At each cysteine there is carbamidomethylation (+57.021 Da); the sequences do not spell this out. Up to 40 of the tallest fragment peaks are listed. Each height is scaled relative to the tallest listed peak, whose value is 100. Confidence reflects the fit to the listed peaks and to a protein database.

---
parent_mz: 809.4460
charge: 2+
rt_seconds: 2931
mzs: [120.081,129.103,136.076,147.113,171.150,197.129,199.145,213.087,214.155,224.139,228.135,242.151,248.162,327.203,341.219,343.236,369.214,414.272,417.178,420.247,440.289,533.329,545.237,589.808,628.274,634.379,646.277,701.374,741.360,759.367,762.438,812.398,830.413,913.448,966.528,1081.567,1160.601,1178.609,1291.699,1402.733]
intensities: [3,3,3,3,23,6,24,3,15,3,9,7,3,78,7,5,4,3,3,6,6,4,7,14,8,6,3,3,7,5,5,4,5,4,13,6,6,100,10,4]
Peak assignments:
mz,ion
147.11,y1 +K
248.16,y2 +T
420.25,y4 +AT
533.33,y5 +I
634.38,y6 +T
762.44,y7 +Q
966.53,y9 +GF
1178.61,y11 +PD
589.81,y11 2+
1291.70,y12 +L
199.15,b2 +VV
327.20,b3 +Q
440.29,b4 +L
129.10,y1-H2O
1160.60,y11-H2O
1402.73,y13-NH3
701.37,y13-H2O 2+
171.15,a2
213.09,int(PD)
214.16,int(QL-CO)
228.14,int(VQ)
242.15,int(QL)
341.22,int(VQL)
417.18,int(PDGF)
545.24,int(PDGFQ)
120.08,Imm-F
Ranking: {"VVQLPDGFQTIATTK": "99%"}
PTMs: none
Elemental formula: C73H120N18O23
Calculated mass: 1616.8774 Da
Precursor mass error: +0.0 ppm
Matched intensity: 85%
Bond coverage: 10 of 14
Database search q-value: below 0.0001

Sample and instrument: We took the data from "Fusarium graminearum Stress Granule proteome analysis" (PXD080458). The sample was taken from Fusarium graminearum. The sample: extract: stress granule-enriched fraction. Cleavage enzyme: trypsin. Spectra from Q Exactive.